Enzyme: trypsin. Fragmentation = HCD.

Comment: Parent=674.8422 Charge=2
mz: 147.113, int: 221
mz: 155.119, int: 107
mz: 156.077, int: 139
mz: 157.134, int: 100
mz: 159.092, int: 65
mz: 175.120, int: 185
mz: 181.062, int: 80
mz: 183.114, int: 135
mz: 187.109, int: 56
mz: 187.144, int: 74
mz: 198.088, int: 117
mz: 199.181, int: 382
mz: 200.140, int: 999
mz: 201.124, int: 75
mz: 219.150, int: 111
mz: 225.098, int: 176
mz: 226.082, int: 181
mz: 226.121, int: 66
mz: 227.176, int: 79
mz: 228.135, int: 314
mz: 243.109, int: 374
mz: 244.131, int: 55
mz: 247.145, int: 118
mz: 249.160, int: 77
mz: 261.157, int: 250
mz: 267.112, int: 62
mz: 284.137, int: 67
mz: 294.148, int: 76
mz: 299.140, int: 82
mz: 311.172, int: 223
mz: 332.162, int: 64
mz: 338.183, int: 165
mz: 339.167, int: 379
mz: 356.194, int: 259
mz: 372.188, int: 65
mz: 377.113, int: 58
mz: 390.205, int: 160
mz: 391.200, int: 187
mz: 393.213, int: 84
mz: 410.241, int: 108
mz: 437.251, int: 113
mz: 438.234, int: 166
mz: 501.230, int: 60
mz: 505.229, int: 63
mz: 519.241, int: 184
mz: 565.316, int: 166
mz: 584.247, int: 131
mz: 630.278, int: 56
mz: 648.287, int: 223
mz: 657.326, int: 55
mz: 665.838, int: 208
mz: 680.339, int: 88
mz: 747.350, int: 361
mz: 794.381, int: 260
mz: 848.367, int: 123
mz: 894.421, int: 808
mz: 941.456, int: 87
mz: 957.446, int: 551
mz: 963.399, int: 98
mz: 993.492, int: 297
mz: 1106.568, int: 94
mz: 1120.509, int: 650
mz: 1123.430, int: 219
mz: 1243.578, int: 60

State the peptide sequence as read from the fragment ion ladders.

The precursor is at m/z 674.8422, its charge is 2+, and its neutral mass is 1347.670 Da.

y series, read from the C-terminus, starting from water plus a proton (19.018):
y1 147.113: +128.095 = K
y2 261.157: +114.044 = N
y3 390.205: +129.048 = E
y4 519.241: +129.036 = E
y5 648.287: +129.046 = E
y6 747.350: +99.063 = V
y7 894.421: +147.071 = F
y8 993.492: +99.071 = V
y9 1106.568: +113.076 = L/I
Delta mass, final y ion to intact peptide (MH+): 242.11 = possibly E + L/I, or N + Q

Series: b; read from: N-terminus; start: a proton (1.007):
b2 243.109: +242.102 = possibly N + Q
b3 356.194: +113.085 = L/I

Reading, N- to C-terminus: [gap 242.102]LVFVEEENK (unresolved stretches are given as masses). I and L are not distinguished.

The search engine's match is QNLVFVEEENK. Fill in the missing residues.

QN accounts for the 242.102 gap (calc. 242.102).
Calculated mass 1347.667 Da; observed 1347.670 Da.

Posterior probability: 0.99
Fragment matches:
- y7, 894.421
- b3-NH3, 339.167
- b2, 243.109
- y6, 747.350
- y8, 993.492
- b3, 356.194
- y2, 261.157
- y5, 648.287
- y1, 147.113
- precursor-H2O²⁺, 665.838
- y4, 519.241
- b2-NH3, 226.082
- b2-H2O, 225.098
- b4-NH3, 438.234
- b3-H2O, 338.183
- y3, 390.205
- int(VF), 247.145
- b4-H2O, 437.251
- int(VF-CO), 219.150
- y9, 1106.568
- y3-H2O, 372.188
- int(FVEE), 505.229
- y4-H2O, 501.230
- y5-H2O, 630.278
- y2-NH3, 244.131
Looks chimeric with: NLYYNDNYLR, charge 2, m/z 674.32; its peaks: y1 175.120, b2 228.135, b3 391.200, y5 680.339, y6 794.381, y7 957.446, y8 1120.509